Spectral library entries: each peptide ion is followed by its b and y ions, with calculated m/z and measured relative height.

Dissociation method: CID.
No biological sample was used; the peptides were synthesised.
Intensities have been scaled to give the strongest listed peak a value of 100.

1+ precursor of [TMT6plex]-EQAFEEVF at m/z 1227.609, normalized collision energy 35
359.213|2 b(1) / 487.271|8 b(2) / 558.308|11 b(3) / 705.377|16 b(4) / 834.419|31 b(5) / 963.462|91 b(6) / 1062.531|100 b(7)

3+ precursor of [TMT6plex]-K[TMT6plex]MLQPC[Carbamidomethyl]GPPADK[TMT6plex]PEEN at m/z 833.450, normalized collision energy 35
294.218|2 b(1)^2+ / 359.738|12 b(2)^2+ / 416.280|19 b(3)^2+ / 480.309|71 b(4)^2+ / 488.199|11 y(4) / 516.264|4 y(7)^2+ / 528.836|4 b(5)^2+ / 564.790|4 y(8)^2+
587.428|12 b(1) / 608.851|36 b(6)^2+ / 613.317|35 y(9)^2+ / 637.362|55 b(7)^2+ / 641.827|8 y(10)^2+ / 685.888|14 b(8)^2+ / 718.469|20 b(2) / 721.843|1 y(11)^2+
734.414|4 b(9)^2+ / 770.369|42 y(12)^2+ / 845.457|39 y(5) / 959.611|100 b(4) / 960.484|49 y(6) / 1006.075|30 b(12)^2+ / 1031.521|5 y(7) / 1119.123|1 b(14)^2+
1128.573|19 y(8) / 1216.695|10 b(6) / 1225.626|14 y(9) / 1273.716|25 b(7) / 1282.648|13 y(10) / 1442.678|1 y(11) / 1539.731|12 y(12) / 1653.886|2 b(11)

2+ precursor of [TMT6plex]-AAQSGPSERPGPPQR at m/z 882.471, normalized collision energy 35
301.207|8 b(1) / 372.244|12 b(2) / 497.283|10 y(4) / 500.303|20 b(3) / 554.305|4 y(5) / 557.296|4 b(9)^2+ / 587.335|16 b(4) / 589.307|4 y(11)^2+
632.823|4 y(12)^2+ / 634.333|10 b(11)^2+ / 644.357|14 b(5) / 651.357|100 y(6) / 696.853|4 y(13)^2+ / 732.371|8 y(14)^2+ / 741.409|2 b(6) / 795.415|33 b(14)^2+
807.458|45 y(7) / 828.441|10 b(7) / 936.501|4 y(8) / 957.484|61 b(8) / 1113.585|59 b(9) / 1120.586|6 y(10) / 1177.607|8 y(11) / 1264.639|4 y(12)
1267.659|12 b(11) / 1463.735|2 y(14) / 1589.823|24 b(14)

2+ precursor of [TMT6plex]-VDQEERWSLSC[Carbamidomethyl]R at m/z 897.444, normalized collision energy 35
329.239|5 b(1) / 404.692|1 y(6)^2+ / 422.182|4 y(3) / 444.266|43 b(2) / 482.743|4 y(7)^2+ / 493.759|1 b(6)^2+ / 535.266|5 y(4) / 547.264|10 y(8)^2+
572.324|5 b(3) / 611.785|1 y(9)^2+ / 622.298|8 y(5) / 630.315|4 b(8)^2+ / 675.815|100 y(10)^2+ / 686.857|3 b(9)^2+ / 701.367|29 b(4) / 730.373|6 b(10)^2+
733.328|7 y(11)^2+ / 808.377|22 y(6) / 810.388|30 b(11)^2+ / 830.409|34 b(5) / 964.478|15 y(7) / 986.510|8 b(6) / 1093.521|9 y(8) / 1172.590|3 b(7)
1222.563|1 y(9) / 1259.622|5 b(8) / 1350.622|9 y(10) / 1372.706|3 b(9) / 1459.738|2 b(10) / 1465.649|2 y(11) / 1619.769|6 b(11)